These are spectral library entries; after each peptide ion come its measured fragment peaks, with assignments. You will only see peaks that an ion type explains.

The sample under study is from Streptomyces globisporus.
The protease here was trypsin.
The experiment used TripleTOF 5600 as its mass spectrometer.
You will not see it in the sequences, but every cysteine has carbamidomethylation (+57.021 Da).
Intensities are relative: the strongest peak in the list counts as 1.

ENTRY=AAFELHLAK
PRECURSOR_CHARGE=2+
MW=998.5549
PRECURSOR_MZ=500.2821
Product m/z,height,annotation
86.098,0.471,immonium L/I
110.073,0.604,immonium H
143.083,0.931,b2
147.112,0.395,y1
290.149,0.221,b3
429.248,1.000,y7²⁺
464.761,0.362,y8²⁺
468.300,0.398,y4
581.379,0.603,y5
710.421,0.672,y6
857.489,0.874,y7
$$$$
Estimated confidence: firm, 99%